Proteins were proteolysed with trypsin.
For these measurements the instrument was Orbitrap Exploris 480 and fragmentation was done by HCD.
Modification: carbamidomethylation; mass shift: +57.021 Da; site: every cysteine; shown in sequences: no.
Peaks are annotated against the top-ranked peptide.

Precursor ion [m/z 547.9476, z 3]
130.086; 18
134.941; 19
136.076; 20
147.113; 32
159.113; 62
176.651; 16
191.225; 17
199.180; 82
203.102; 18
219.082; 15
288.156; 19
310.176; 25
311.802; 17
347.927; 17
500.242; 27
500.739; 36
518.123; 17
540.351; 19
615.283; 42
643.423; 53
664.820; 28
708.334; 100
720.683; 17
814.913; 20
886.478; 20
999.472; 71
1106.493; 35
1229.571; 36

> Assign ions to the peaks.
y1 +K = 147.113 | y2 +Y = 310.176 | y7 = 999.472 | y7^2 = 500.242 | y9 +TE = 1229.571 | y9^2 = 615.283 | y10^2 +V = 664.820 | y11^2 +S = 708.334 | y1-NH3 = 130.086 | a2 = 199.180 | internal-SVT = 288.156 | Imm-Y = 136.076

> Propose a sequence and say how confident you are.
LLSVTEPFRCEYK
Confidence: high, 99%

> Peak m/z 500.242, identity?
mz=500.242; ion=y7^2; description=the last 7 residues (PFRCEYK), charge 2+

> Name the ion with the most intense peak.
The peak at m/z 708.334 belongs to y11^2, i.e. the last 11 residues (SVTEPFRCEYK), charge 2+.